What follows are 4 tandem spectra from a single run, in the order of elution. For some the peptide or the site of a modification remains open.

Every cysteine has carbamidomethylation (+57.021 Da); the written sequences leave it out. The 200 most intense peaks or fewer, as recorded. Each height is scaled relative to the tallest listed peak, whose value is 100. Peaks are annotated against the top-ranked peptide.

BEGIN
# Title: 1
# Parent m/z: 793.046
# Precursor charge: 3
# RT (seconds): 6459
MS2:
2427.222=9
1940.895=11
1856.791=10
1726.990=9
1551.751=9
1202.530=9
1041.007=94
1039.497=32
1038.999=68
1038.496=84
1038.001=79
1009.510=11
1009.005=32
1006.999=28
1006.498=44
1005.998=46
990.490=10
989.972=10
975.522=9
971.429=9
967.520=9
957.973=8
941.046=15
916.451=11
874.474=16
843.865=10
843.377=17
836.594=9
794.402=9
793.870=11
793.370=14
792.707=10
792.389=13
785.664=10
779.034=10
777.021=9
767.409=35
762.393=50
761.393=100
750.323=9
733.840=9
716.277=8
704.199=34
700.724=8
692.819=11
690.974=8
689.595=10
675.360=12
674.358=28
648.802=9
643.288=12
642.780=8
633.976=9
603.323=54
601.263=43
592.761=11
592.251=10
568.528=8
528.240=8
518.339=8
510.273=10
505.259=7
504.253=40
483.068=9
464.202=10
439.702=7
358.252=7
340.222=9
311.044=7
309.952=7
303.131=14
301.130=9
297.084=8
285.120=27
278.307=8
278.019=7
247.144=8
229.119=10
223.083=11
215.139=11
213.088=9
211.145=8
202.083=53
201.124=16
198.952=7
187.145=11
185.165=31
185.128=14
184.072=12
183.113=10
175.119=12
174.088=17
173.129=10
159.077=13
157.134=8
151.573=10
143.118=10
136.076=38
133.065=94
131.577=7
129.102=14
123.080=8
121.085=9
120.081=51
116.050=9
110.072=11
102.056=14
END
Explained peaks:
* 175.12 = y1 +R
* 504.25 = y4 +TNN
* 603.32 = y5 +V
* 674.36 = y6 +A
* 761.39 = y7 +S
* 874.47 = y8 +L
* 975.52 = y9 +T
* 1038.00 = y18++
* 202.08 = b2 +NS
* 303.13 = b3 +T
* 1006.00 = y18-CH4SO++
* 184.07 = b2-H2O
* 285.12 = b3-H2O
* 843.38 = b15-H2O++
* 843.87 = b15-NH3++
* 174.09 = a2
* 102.06 = imm(E)
* 110.07 = imm(H)
* 120.08 = imm(F)
* 121.09 = imm(F) 13C
* 505.26 = y4 13C
* 675.36 = y6 13C
* 762.39 = y7 13C
* 1006.50 = y18-CH4SO++ 13C
* 1007.00 = y18-CH4SO++ 13C2
* 1038.50 = y18++ 13C
* 1039.00 = y18++ 13C2
* 1039.50 = y18++ 13C3
Interpretation: NSTPFM(ox)AEHLEETLSAVTNNR
Match confidence: 90%
Close rivals: none in contention
Formula: C99H157N29O37S
Bond coverage: 9 of 20
From protein: Eukaryotic translation initiation factor 4E transporter (EIF4ENIF1, Q9NRA8)
Species: Homo sapiens
Neutral mass: 2376.116 Da

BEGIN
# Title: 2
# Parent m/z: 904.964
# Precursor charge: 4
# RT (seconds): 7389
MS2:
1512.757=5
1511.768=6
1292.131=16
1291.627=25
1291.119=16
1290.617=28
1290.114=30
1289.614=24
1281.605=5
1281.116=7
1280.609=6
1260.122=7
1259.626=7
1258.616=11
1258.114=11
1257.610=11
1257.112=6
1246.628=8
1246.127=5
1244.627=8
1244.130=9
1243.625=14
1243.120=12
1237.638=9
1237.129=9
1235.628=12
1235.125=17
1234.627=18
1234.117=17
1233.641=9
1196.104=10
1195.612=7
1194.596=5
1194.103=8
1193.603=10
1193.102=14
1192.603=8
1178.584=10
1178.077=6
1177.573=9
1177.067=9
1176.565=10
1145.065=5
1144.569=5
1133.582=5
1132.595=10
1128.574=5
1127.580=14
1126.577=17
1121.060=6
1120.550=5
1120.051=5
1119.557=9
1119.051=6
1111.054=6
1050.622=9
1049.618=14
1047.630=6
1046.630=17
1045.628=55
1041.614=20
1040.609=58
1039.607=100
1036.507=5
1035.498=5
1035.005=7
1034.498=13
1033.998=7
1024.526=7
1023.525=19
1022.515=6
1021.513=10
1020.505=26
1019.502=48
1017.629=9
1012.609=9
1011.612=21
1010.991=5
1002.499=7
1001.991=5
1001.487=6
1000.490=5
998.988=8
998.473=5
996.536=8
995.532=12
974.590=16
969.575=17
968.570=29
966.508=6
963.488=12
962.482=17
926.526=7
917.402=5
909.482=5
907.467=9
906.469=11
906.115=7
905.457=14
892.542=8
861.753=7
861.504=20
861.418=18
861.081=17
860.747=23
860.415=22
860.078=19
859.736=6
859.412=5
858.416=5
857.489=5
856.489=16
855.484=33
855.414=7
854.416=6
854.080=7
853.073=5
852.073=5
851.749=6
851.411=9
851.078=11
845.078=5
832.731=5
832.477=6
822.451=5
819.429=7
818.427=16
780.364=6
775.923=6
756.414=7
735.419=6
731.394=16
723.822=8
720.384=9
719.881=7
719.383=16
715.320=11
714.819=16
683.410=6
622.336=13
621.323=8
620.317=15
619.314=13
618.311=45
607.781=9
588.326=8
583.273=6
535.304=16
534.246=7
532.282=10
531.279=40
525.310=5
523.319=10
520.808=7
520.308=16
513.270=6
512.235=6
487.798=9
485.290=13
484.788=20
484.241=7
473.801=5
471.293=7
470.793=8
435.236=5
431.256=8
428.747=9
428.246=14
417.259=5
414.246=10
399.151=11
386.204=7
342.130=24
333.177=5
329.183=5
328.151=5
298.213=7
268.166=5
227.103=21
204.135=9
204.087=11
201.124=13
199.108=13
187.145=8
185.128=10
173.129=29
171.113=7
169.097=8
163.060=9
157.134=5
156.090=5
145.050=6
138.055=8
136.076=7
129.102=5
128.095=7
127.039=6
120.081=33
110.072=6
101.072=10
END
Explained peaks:
* 204.14 = y2 +GK
* 333.18 = y3 +E
* 531.28 = y5 +PT
* 618.31 = y6 +S
* 731.39 = y7 +L
* 818.43 = y8 +S
* 962.48 = y10 +GS
* 1019.50 = y11 +G
* 1132.60 = y12 +L
* 1233.64 = y13 +T
* 998.47 = y19++
* 1034.00 = y20++ +A
* 1119.05 = y22++ +GL
* 1176.57 = y23++ +D
* 1289.61 = y25++ +PE
* 860.08 = y25+++
* 588.33 = b5
* 756.41 = b7 +PA
* 855.48 = b8 +V
* 428.25 = b8++
* 968.57 = b9 +L
* 484.79 = b9++
* 1039.61 = b10 +A
* 520.31 = b10++
* 719.38 = b14++
* 775.92 = b15++ +L
* 1192.60 = b22++
* 1243.12 = b23++ +T
* 129.10 = y1-H2O
* 513.27 = y5-H2O
* 1001.49 = y11-H2O
* 1144.57 = y23-CH4SO++
* 1257.61 = y25-CH4SO++
* 1280.61 = y25-H2O++
* 1234.12 = b23-H2O++
* 1011.61 = a10
* 157.13 = int(LA-CO)
* 169.10 = int(PA)
* 171.11 = int(GI)
* 173.13 = int(SL-CO)
* 185.13 = int(LA)
* 199.11 = int(PT)
* 201.12 = int(SL)
* 227.10 = int(PE)
* 268.17 = int(PAV)
* 328.15 = int(PTE)
* 329.18 = int(TLGG)
* 342.13 = int(PED)
* 399.15 = int(PEDG)
* 512.24 = int(PEDGL)
* 583.27 = int(PEDGLA)
* 110.07 = imm(H)
* 120.08 = imm(F)
* 428.75 = b8++ 13C
* 485.29 = b9++ 13C
* 520.81 = b10++ 13C
* 532.28 = y5 13C
* 619.31 = y6 13C
* 719.88 = b14++ 13C
* 720.38 = b14++ 13C2
* 819.43 = y8 13C
* 856.49 = b8 13C
* 857.49 = b8 13C2
* 860.42 = y25+++ 13C
* 860.75 = y25+++ 13C2
* 861.08 = y25+++ 13C3
* 963.49 = y10 13C
* 969.58 = b9 13C
* 1002.50 = y11-H2O 13C
* 1012.61 = a10 13C
* 1020.51 = y11 13C
* 1021.51 = y11 13C2
* 1022.52 = y11 13C3
* 1034.50 = y20++ 13C
* 1035.01 = y20++ 13C2
* 1035.50 = y20++ 13C3
* 1040.61 = b10 13C
* 1041.61 = b10 13C2
* 1119.56 = y22++ 13C
* 1120.05 = y22++ 13C2
* 1120.55 = y22++ 13C3
* 1145.07 = y23-CH4SO++ 13C
* 1177.07 = y23++ 13C
* 1177.57 = y23++ 13C2
* 1178.08 = y23++ 13C3
* 1193.10 = b22++ 13C
* 1193.60 = b22++ 13C2
* 1194.10 = b22++ 13C3
* 1234.63 = b23-H2O++ 13C
* 1235.13 = b23-H2O++ 13C2
* 1235.63 = b23-H2O++ 13C3
* 1243.63 = b23++ 13C
* 1244.13 = b23++ 13C2
* 1244.63 = b23++ 13C3
* 1258.11 = y25-CH4SO++ 13C
* 1258.62 = y25-CH4SO++ 13C2
* 1281.12 = y25-H2O++ 13C
* 1290.11 = y25++ 13C
* 1290.62 = y25++ 13C2
* 1291.12 = y25++ 13C3
Interpretation: FGINRPAVLAPEDGLAM(ox)SLHFMTLGGSSLSPTEGK
Match confidence: 65%
Close rivals: FGINRPAVLAPEDGLAMSLHFM(ox)TLGGSSLSPTEGK, 35%
The site of the modification is ambiguous.
From protein: High affinity nerve growth factor receptor (NTRK1, P04629)
Species: Homo sapiens
Neutral mass: 3615.827 Da

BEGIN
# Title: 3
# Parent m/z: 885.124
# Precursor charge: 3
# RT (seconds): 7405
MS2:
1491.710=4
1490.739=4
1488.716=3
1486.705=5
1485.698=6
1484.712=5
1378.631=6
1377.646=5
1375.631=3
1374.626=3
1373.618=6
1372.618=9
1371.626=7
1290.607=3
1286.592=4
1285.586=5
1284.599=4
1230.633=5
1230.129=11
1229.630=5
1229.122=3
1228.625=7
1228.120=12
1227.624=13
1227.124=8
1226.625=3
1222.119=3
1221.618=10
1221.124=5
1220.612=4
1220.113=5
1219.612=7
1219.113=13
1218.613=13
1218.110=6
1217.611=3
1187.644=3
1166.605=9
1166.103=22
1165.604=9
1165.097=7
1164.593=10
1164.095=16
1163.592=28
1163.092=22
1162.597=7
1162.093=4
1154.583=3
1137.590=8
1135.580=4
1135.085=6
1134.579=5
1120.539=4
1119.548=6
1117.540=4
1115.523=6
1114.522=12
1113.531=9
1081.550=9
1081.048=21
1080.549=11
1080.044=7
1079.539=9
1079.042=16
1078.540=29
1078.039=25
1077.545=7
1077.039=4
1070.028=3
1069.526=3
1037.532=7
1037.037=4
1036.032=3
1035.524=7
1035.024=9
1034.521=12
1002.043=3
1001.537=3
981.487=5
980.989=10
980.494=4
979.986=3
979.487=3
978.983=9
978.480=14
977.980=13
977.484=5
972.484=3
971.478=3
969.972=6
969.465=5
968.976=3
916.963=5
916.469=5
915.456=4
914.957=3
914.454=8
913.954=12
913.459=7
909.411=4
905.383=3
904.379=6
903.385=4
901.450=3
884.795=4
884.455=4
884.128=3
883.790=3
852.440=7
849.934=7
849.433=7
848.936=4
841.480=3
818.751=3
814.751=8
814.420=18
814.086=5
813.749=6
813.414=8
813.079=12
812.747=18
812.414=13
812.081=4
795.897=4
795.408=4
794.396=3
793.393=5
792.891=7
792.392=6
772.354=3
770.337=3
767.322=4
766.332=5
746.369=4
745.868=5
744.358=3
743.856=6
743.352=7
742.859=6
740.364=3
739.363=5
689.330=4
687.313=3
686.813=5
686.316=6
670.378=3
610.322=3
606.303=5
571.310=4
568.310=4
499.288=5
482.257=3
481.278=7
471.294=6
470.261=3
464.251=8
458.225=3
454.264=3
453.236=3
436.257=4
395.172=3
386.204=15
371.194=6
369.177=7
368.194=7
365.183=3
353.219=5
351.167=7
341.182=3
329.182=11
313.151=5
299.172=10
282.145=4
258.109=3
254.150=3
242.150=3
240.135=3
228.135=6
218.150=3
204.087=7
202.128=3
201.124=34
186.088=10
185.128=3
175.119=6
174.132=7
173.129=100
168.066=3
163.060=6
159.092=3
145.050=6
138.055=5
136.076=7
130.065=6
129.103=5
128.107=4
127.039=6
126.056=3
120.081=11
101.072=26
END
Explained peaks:
* 175.12 = y1 +R
* 606.30 = y5
* 766.33 = y6 +C
* 1113.53 = y9 +PLH
* 1284.60 = y11 +GN
* 1371.63 = y12 +S
* 686.32 = y12++
* 1484.71 = y13 +L
* 742.86 = y13++
* 792.39 = y14++ +V
* 848.94 = y15++ +L
* 913.46 = y16++ +E
* 977.98 = y17++ +Q(deam)
* 1034.52 = y18++ +L
* 1078.04 = y19++ +S
* 1134.58 = y20++ +L
* 1163.09 = y21++ +G
* 1227.12 = y22++ +Q
* 201.12 = b2 +TV
* 329.18 = b3 +Q
* 386.20 = b4 +G
* 499.29 = b5 +L
* 968.98 = y17-H2O++
* 969.47 = y17-NH3++
* 1069.53 = y19-NH3++
* 1154.58 = y21-NH3++
* 1218.11 = y22-H2O++
* 1218.61 = y22-NH3++
* 368.19 = b4-H2O
* 369.18 = b4-NH3
* 481.28 = b5-H2O
* 482.26 = b5-NH3
* 568.31 = b6-H2O
* 173.13 = a2
* 471.29 = a5
* 185.13 = int(AL)
* 186.09 = int(QG)
* 228.14 = int(VQ)
* 299.17 = int(QGL)
* 101.07 = imm(Q)
* 174.13 = a2 13C
* 202.13 = b2 13C
* 686.81 = y12++ 13C
* 687.31 = y12++ 13C2
* 792.89 = y14++ 13C
* 793.39 = y14++ 13C2
* 849.43 = y15++ 13C
* 849.93 = y15++ 13C2
* 913.95 = y16++ 13C
* 914.45 = y16++ 13C2
* 914.96 = y16++ 13C3
* 969.97 = y17-NH3++ 13C
* 978.48 = y17++ 13C
* 978.98 = y17++ 13C2
* 979.49 = y17++ 13C3
* 1035.02 = y18++ 13C
* 1035.52 = y18++ 13C2
* 1036.03 = y18++ 13C3
* 1070.03 = y19-NH3++ 13C
* 1078.54 = y19++ 13C
* 1079.04 = y19++ 13C2
* 1079.54 = y19++ 13C3
* 1135.09 = y20++ 13C
* 1135.58 = y20++ 13C2
* 1163.59 = y21++ 13C
* 1164.10 = y21++ 13C2
* 1164.59 = y21++ 13C3
* 1219.11 = y22-NH3++ 13C
* 1219.61 = y22-NH3++ 13C2
* 1220.11 = y22-NH3++ 13C3
* 1227.62 = y22++ 13C
* 1228.12 = y22++ 13C2
* 1228.63 = y22++ 13C3
* 1372.62 = y12 13C
* 1373.62 = y12 13C2
* 1374.63 = y12 13C3
Interpretation: TVQGLSLQ(deam)ELVLSGNPLHCSCALR
Match confidence: 99%
Close rivals: none in contention
Formula: C112H189N33O37S2
Bond coverage: 16 of 23
From protein: High affinity nerve growth factor receptor (NTRK1, P04629)
Species: Homo sapiens
Neutral mass: 2652.350 Da

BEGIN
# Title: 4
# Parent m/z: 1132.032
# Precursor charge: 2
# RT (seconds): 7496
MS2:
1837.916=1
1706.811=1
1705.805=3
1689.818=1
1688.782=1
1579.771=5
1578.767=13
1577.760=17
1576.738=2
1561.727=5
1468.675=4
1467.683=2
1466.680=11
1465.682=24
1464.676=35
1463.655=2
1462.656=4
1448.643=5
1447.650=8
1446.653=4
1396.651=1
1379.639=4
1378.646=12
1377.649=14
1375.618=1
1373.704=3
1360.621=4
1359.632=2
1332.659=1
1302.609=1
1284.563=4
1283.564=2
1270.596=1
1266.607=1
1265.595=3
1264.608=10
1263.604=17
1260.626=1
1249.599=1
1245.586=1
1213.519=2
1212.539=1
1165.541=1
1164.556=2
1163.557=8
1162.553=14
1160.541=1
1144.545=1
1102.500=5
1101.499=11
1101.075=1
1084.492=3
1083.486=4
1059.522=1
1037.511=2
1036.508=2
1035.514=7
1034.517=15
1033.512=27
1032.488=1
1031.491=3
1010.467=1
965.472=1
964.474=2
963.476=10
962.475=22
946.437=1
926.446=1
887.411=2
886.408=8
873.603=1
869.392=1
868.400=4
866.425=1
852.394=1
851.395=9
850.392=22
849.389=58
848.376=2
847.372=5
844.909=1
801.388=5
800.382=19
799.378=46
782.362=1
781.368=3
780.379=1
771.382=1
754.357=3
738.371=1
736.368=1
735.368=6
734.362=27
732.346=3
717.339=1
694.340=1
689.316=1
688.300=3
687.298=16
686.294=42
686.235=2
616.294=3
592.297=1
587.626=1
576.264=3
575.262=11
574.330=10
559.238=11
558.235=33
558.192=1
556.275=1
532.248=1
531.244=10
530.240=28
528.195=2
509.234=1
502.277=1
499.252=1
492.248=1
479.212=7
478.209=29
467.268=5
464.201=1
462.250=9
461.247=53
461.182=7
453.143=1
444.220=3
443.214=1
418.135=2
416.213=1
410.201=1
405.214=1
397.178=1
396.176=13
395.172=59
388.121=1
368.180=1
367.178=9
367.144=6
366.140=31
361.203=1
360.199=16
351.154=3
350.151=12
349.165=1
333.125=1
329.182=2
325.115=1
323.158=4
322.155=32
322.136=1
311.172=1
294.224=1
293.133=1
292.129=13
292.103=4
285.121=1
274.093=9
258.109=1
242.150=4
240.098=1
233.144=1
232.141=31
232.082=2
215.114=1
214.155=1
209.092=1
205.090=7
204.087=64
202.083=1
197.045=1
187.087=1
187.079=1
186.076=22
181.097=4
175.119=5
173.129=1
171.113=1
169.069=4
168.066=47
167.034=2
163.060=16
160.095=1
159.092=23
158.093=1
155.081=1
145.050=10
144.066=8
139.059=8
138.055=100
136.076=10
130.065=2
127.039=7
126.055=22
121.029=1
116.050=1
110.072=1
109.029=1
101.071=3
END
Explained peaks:
* 175.12 = y1 +R
* 232.14 = y2 +G
* 360.20 = y3 +Q
* 461.25 = y4 +T
* 574.33 = y5 +I
* 734.36 = y6 +C
* 849.39 = y7 +D
* 962.48 = y8 +I
* 1033.51 = y9 +A
* 1162.55 = y10 +E
* 1263.60 = y11 +T
* 1377.65 = y12 +N
* 1464.68 = y13 +S
* 1577.76 = y14 +L
* 1705.81 = y15 +Q
* 209.09 = b2 +(pyro)-QP
* 395.17 = b3 +W
* 558.24 = b4 +Y
* 686.29 = b5 +Q
* 799.38 = b6 +L
* 886.41 = b7 +S
* 1101.50 = b9 +NT
* 158.09 = y1-NH3
* 215.11 = y2-NH3
* 444.22 = y4-NH3
* 717.34 = y6-NH3
* 1144.55 = y10-H2O
* 1245.59 = y11-H2O
* 1359.63 = y12-H2O
* 1360.62 = y12-NH3
* 1446.65 = y13-H2O
* 1447.65 = y13-NH3
* 780.38 = y14-H2O++
* 1688.78 = y15-NH3
* 781.37 = b6-H2O
* 868.40 = b7-H2O
* 869.39 = b7-NH3
* 1083.49 = b9-H2O
* 1212.54 = b10-H2O
* 1213.52 = b10-NH3
* 1283.56 = b11-H2O
* 1284.56 = b11-NH3
* 1396.65 = b12-H2O
* 181.10 = a2
* 367.18 = a3
* 530.24 = a4
* 771.38 = a6
* 202.08 = int(SN)
* 214.16 = int(QL-CO)
* 242.15 = int(QL)
* 292.13 = int(YQ)
* 311.17 = int(QLS-H2O)
* 322.16 = int(WY-CO)
* 329.18 = int(QLS)
* 350.15 = int(WY)
* 405.21 = int(YQL)
* 416.21 = int(LSNT)
* 478.21 = int(WYQ)
* 492.25 = int(YQLS)
* 575.26 = int(PWYQ)
* 101.07 = imm(Q)
* 136.08 = imm(Y)
* 159.09 = imm(W)
* 160.10 = imm(W) 13C
* 233.14 = y2 13C
* 293.13 = int(YQ) 13C
* 323.16 = int(WY-CO) 13C
* 351.15 = int(WY) 13C
* 361.20 = y3 13C
* 368.18 = a3 13C
* 396.18 = b3 13C
* 397.18 = b3 13C2
* 462.25 = y4 13C
* 479.21 = int(WYQ) 13C
* 531.24 = a4 13C
* 532.25 = a4 13C2
* 559.24 = b4 13C
* 576.26 = int(PWYQ) 13C
* 687.30 = b5 13C
* 688.30 = b5 13C2
* 735.37 = y6 13C
* 736.37 = y6 13C2
* 800.38 = b6 13C
* 801.39 = b6 13C2
* 850.39 = y7 13C
* 851.40 = y7 13C2
* 852.39 = y7 13C3
* 887.41 = b7 13C
* 963.48 = y8 13C
* 964.47 = y8 13C2
* 965.47 = y8 13C3
* 1034.52 = y9 13C
* 1035.51 = y9 13C2
* 1036.51 = y9 13C3
* 1084.49 = b9-H2O 13C
* 1102.50 = b9 13C
* 1163.56 = y10 13C
* 1164.56 = y10 13C2
* 1264.61 = y11 13C
* 1378.65 = y12 13C
* 1379.64 = y12 13C2
* 1448.64 = y13-NH3 13C
* 1465.68 = y13 13C
* 1466.68 = y13 13C2
* 1467.68 = y13 13C3
* 1578.77 = y14 13C
* 1579.77 = y14 13C2
* 1706.81 = y15 13C
Interpretation: (pyro)-QPWYQLSNTEAIDCITQGR
Match confidence: 99%
Close rivals: none in contention
Formula: C98H147N27O33S
Bond coverage: 17 of 18
From protein: High affinity nerve growth factor receptor (NTRK1, P04629)
Species: Homo sapiens
Neutral mass: 2262.049 Da

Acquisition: Species: Homo sapiens. Conditions of this sample: strain: SH-SY5Y; material: cells; genotype: tetracycline-inducible TrkA expression, induced; treatment: NGF, unstimulated control (SILAC mix); method: Q Exactive, triple SILAC labelling; extract: TrkA interactome pull-down; silac time points: 0, 5, 10 min. Digestion protease: trypsin. Method used for fragmentation: HCD.